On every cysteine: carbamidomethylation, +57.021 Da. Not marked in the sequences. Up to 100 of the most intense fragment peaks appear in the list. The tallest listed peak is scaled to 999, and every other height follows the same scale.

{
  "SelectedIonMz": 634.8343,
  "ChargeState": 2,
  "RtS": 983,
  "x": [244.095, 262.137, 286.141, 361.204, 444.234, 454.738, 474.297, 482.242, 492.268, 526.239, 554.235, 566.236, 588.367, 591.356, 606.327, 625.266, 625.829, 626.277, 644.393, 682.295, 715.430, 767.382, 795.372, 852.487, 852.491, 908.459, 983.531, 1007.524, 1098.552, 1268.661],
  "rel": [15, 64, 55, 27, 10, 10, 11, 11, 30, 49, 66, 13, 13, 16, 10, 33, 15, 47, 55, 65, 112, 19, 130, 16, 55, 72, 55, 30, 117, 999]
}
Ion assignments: 1268.661 is parent; 795.372 is b8; 1098.552 is y10; 715.430 is y7; 908.459 is b9; 554.235 is b5; 682.295 is b7; 262.137 is y2; 286.141 is b3; 852.491 is y8; 983.531 is y9; 644.393 is y6; 526.239 is a5; 625.266 is b6; 1007.524 is b10; 492.268 is y9++; 361.204 is y3; 767.382 is a8; 625.829 is parent-H2O++; 474.297 is y4; 606.327 is y11++; 454.738 is b9++
Call: GLDMHAGLLVDK 0.99
Calculated mass: 1267.6595 Da
Mass error: -4.3 ppm
Bonds covered: 10 of 11
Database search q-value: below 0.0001
Taxon: Akkermansia muciniphila
Precursor neutral mass: 1267.654 Da

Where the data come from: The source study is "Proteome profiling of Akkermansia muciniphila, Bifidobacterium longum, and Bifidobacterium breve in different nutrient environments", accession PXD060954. Origin (species): Akkermansia muciniphila ATCC BAA-835. Sample details: strain: ATCC BAA-835; treatment: monoculture; medium: BHI base medium; material: cell pellet; time: 24 h. Proteins were cut into peptides with trypsin. Mass spectrometer used: timsTOF Pro.